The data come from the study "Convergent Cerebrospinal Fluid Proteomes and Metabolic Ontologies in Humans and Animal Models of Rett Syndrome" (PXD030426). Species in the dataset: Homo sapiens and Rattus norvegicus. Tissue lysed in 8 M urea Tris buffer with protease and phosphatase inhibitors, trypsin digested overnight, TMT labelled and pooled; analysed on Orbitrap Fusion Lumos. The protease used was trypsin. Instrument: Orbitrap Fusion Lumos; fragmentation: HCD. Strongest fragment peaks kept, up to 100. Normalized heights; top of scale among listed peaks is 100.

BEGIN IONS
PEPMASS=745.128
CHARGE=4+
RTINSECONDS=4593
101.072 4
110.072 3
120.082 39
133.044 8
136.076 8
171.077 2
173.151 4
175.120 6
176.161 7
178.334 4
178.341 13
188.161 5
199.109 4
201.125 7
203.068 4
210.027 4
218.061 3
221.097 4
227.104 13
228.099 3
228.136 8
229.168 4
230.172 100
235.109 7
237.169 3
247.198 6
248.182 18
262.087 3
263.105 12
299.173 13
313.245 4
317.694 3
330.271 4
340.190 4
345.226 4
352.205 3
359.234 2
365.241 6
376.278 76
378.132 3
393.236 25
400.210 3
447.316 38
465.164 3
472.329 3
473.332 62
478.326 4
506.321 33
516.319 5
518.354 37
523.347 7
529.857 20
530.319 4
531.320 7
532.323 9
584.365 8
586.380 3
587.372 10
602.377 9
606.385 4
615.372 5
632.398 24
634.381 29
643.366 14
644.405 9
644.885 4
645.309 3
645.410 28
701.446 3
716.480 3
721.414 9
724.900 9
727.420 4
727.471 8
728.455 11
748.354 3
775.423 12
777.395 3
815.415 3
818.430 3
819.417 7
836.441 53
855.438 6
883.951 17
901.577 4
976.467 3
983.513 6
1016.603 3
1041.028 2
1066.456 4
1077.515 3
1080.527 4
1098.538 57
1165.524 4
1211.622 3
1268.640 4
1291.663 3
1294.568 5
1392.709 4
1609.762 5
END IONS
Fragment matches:
- 376.278: y1 +K(+229.16)
- 473.332: y2 +P
- 237.169: y2++
- 602.377: y3 +E
- 701.446: y4 +V
- 529.857: y5++ +K(+229.16)
- 587.372: y6++ +D
- 644.885: y7++ +D
- 724.900: y8++ +C(+57.02)
- 775.423: y9++ +T
- 855.438: y10++ +C(+57.02)
- 883.951: y11++ +G
- 393.236: b1 +(+229.16)-Y
- 506.321: b2 +L
- 634.381: b3 +Q
- 721.414: b4 +S
- 836.441: b5 +D
- 983.513: b6 +F
- 1098.538: b7 +D
- 1211.622: b8 +L
- 1268.640: b9 +G
- 584.365: y3-H2O
- 818.430: b5-H2O
- 819.417: b5-NH3
- 1080.527: b7-H2O
- 365.241: a1
- 478.326: a2
- 606.385: a3
- 199.109: internal EP-CO
- 203.068: internal SD
- 218.061: internal GC(+57.02)
- 227.104: internal EP
- 235.109: internal DF-CO
- 262.087: internal C(+57.02)T
- 263.105: internal DF
- 378.132: internal DFD
- 465.164: internal SDFD
- 586.380: internal K(+229.16)VE
- 748.354: internal C(+57.02)DDK(+229.16)
- 101.072: imm. Q
- 120.082: imm. F
- 133.044: imm. C(cam)
- 136.076: imm. Y
- 230.172: whole tag
Candidate peptides:
- (+229.16)-YLQSDFDLGC(+57.02)TC(+57.02)DDK(+229.16)VEPK(+229.16) 0.99
Mods: a TMT 6/10/11-plex tag on the N-terminus, carbamidomethylation on C10, carbamidomethylation on C12, a TMT 6/10/11-plex tag on K15 and a TMT 6/10/11-plex tag on K19 | Chemical formula: C121[13C]12H208N27[15N]3O42S2 | Calculated monoisotopic mass: 2976.4817 Da | Intensity explained: 63% | From protein: Autotaxin (ENPP2, Q13822) | Position in protein: 558-576 | Cleavage: one end was not made by the enzyme